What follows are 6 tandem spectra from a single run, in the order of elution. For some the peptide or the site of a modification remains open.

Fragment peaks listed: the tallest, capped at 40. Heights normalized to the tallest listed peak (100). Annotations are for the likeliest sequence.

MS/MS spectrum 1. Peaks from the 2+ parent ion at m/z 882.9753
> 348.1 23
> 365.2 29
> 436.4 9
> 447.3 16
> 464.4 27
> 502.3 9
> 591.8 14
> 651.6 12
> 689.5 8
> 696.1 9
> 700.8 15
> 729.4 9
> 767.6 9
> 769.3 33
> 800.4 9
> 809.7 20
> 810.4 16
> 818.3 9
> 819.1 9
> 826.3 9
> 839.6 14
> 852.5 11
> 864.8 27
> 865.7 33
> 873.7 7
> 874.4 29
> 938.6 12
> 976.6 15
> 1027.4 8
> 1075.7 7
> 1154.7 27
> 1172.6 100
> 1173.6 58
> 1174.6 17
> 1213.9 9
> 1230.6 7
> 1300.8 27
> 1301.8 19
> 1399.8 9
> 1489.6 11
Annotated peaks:
- y7, 810.4
- y9 +GA, 938.6
- y10 +H, 1075.7
- y11 +P, 1172.6
- y12 +K, 1300.8
- y13 +V, 1399.8
- y13++, 700.8
- y14++ +H, 769.3
- b3 +INH, 365.2
- b4 +V, 464.4
- b6 +KP, 689.5
- b11, 1230.6
- b13 +QM, 1489.6
- b3-NH3, 348.1
- b4-NH3, 447.3
- a4, 436.4
- b15++ or b7-NH3, 809.7
- b7 or y15++, 826.3
- p-H2O++, 873.7
- y11 isotope, 1173.6
- y12 isotope, 1301.8
Proposed sequence: INHVKPHGALYQMGAK with an M+1 precursor 99%
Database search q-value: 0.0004

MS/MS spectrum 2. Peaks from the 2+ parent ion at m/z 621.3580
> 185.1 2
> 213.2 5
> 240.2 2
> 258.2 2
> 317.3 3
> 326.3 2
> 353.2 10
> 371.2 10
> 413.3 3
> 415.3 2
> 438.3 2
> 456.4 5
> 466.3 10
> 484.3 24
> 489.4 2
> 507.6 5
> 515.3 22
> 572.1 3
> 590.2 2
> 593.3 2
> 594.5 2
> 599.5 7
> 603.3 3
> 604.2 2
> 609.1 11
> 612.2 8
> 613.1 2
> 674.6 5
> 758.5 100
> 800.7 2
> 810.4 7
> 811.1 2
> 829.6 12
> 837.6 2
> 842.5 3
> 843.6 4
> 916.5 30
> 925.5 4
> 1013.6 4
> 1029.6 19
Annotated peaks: none made
Proposed sequence: unidentified

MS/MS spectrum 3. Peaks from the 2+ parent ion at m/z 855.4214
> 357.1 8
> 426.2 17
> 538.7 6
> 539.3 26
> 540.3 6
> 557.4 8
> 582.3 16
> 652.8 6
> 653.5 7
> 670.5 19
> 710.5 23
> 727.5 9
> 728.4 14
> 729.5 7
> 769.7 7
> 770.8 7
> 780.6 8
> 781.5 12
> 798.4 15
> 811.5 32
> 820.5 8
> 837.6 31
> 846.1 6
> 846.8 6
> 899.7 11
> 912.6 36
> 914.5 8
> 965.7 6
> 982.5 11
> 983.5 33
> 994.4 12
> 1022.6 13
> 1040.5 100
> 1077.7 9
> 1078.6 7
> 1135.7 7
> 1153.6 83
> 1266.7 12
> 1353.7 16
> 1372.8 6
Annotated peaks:
- y4, 582.3
- y5 +Q, 710.5
- y6 +T, 811.5
- y7 +T, 912.6
- y8 +A, 983.5
- y9 +G, 1040.5
- y10 +I, 1153.6
- y11 +I, 1266.7
- y12 +S, 1353.7
- b3 +[Carbamidomethyl]-GEI, 357.1
- b5 +SI, 557.4
- b6 +I, 670.5
- b7 +G, 727.5
- b8 +A, 798.4
- b9 +T, 899.7
- b13, 1372.8
- y8-H2O, 965.7
- y9-H2O, 1022.6
- y10-H2O, 1135.7
- b4-H2O, 426.2
- b5-H2O, 539.3
- b6-NH3, 653.5
- b8-H2O, 780.6
- b8-NH3, 781.5
Proposed sequence: [Carbamidomethyl]-GEISIIGATTQDEYR 55% / GE[Carbamidomethyl]ISIIGATTQDEYR 15% / another sequence or form 30%
The site of the modification is ambiguous.

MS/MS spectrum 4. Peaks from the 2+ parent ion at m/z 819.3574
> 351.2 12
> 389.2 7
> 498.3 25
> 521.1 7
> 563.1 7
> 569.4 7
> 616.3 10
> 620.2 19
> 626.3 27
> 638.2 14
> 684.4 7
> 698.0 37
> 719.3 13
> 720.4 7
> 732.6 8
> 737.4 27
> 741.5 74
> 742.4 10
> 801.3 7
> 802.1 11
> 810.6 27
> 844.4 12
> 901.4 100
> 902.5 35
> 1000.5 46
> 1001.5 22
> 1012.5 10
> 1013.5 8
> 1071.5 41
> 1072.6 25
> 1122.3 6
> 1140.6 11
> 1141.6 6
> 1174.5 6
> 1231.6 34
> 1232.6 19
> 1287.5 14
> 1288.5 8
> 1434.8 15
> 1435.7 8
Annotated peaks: none made
Proposed sequence: no confident match

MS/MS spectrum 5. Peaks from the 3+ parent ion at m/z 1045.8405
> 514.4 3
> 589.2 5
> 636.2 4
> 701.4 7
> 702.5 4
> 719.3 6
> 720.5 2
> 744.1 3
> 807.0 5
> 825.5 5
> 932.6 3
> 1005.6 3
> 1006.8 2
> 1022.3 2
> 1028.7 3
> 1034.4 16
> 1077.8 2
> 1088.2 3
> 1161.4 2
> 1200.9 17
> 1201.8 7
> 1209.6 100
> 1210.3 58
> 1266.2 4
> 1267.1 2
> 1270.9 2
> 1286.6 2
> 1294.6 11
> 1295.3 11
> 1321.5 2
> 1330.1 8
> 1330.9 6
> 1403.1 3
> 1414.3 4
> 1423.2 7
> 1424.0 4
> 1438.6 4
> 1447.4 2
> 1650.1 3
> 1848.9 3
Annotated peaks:
- y10, 1005.6
- y23++, 1209.6
- b7, 719.3
- y23-NH3++, 1200.9
- b6-NH3, 589.2
- b7-H2O, 701.4
- b17-NH3, 1848.9
- b7-H2O isotope, 702.5
- b7 isotope, 720.5
- y10 isotope, 1006.8
Proposed sequence: QYGEAGLPENTINVYTN[Deamidated]GHAGQSLAAYAPK 70% / another sequence or form 30%

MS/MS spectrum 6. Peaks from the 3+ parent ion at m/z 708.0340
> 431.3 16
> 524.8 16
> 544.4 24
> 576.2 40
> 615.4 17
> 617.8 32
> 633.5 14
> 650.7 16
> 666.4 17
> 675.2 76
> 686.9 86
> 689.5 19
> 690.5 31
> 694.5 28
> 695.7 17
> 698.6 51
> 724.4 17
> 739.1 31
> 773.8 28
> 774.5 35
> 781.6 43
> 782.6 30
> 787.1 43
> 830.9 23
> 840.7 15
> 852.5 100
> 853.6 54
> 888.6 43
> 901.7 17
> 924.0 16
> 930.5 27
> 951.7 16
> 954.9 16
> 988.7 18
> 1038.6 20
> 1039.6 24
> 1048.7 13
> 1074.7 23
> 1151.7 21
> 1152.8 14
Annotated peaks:
- y4, 576.2
- y6 +VV, 774.5
- y7 +N, 888.6
- y8 +W, 1074.7
- b8, 901.7
- b9 +F, 1048.7
- b9++, 524.8
- b10++ +W, 617.8
- b12++ +NV, 724.4
- b14++ +VN, 830.9
- b15++ +W, 924.0
- b6 or b13++, 773.8
- b16++ or y16-H2O++, 988.7
Proposed sequence: KRPDYIGAFWNVVNWEK 99%
Error: +0.3 ppm
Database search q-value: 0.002
Termini: one end was not made by the enzyme

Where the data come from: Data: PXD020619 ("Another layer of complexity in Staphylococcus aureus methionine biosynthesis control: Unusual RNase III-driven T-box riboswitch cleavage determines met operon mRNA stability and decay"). Taxonomy: Staphylococcus aureus subsp. aureus str. Newman. Experimental condition: strain: Newman; material: cells; medium: chemically defined medium without methionine; treatment: methionine addition after methionine deprivation; dose: 10 mM methionine; time: 240 min after methionine addition; method: Orbitrap Elite, label-free. Protein cleavage by trypsin. Fragmentation used: CID. The fragment scans are low resolution (about ±0.5 m/z).